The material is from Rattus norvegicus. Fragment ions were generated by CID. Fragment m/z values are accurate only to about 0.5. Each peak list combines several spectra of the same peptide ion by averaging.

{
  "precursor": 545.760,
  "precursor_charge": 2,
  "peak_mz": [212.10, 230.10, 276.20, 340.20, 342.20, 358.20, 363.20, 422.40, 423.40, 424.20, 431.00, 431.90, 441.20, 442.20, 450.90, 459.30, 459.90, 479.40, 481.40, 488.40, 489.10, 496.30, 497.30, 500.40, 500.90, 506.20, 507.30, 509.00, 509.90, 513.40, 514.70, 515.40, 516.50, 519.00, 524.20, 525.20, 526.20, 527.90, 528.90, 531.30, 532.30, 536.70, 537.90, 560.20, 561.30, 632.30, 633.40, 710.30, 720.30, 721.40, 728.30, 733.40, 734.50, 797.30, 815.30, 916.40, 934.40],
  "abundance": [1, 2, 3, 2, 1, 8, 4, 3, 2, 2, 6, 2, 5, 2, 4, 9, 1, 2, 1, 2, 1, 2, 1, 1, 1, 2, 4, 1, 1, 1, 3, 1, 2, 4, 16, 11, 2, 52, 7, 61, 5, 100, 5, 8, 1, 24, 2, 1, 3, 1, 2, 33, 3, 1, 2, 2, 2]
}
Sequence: DGGQTTPASTR 0.99
PTMs: none
Monoisotopic mass: 1089.5051 Da
Intensity explained: 62%
Bonds covered: 6 of 10
Species: Rattus norvegicus
Residues the ladder does not order: D1-G3, P7-A8, T10-R11
What each peak is: 276.20 = y2, 363.20 = y3, 531.30 = y5, 632.30 = y6, 733.40 = y7, 230.10 = b3, 358.20 = b4, 459.30 = b5, 560.20 = b6, 728.30 = b8, 815.30 = b9, 340.20 = b4-18, 441.20 = b5-18, 536.70 = p-18^2, 561.30 = b6 isotope, 633.40 = y6 isotope, 734.50 = y7 isotope